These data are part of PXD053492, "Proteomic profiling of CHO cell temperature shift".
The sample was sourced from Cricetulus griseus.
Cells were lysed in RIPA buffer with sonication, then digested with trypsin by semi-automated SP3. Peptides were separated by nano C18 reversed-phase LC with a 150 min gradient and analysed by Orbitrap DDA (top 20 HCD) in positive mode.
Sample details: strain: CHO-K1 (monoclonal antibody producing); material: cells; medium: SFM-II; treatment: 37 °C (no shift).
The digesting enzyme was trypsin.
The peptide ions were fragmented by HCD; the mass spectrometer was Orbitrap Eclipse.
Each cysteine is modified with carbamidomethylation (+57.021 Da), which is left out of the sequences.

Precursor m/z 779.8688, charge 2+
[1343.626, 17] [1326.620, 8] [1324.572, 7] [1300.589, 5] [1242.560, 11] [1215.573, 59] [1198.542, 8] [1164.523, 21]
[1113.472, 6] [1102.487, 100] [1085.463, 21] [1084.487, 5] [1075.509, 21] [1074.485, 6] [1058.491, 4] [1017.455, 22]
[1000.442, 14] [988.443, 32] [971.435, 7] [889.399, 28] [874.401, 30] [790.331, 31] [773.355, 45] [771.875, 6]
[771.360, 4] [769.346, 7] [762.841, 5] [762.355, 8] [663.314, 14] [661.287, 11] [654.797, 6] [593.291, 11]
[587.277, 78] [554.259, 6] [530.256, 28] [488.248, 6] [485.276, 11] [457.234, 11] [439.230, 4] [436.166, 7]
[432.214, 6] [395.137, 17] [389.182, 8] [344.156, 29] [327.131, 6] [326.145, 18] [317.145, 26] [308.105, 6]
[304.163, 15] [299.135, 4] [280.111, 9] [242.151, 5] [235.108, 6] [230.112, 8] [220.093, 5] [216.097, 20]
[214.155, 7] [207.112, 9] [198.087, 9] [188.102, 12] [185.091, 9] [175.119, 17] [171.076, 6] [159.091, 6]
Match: NTQINNTWGPEER
Assignment confidence: high
Mods: none | Matched intensity: 62% | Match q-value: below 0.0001 | Measured neutral mass: 1557.723 Da | Order taken from the database: N1-T2, P10-E11
Peaks accounted for: y9 (1102.487) | y5 (587.277) | y10 (1215.573) | y6 (773.355) | y8 (988.443) | y7 (874.401) | b3 (344.156) | y4 (530.256) | y9-NH3 (1085.463) | b2 (216.097) | b3-H2O (326.145) | y1 (175.119) | y11 (1343.626) | y2 (304.163) | y11-H2O(2+) (663.314) | a2 (188.102) | b4 (457.234) | b2-H2O (198.087) | internal-TQ (230.112) | y10-NH3 (1198.542) | internal-QI-CO (214.155) | b7-NH3 (769.346) | W immonium (159.091) | b5-NH3 (554.259) | b3-NH3 (327.131) | y9-H2O (1084.487) | internal-QI (242.151) | b4-H2O (439.230)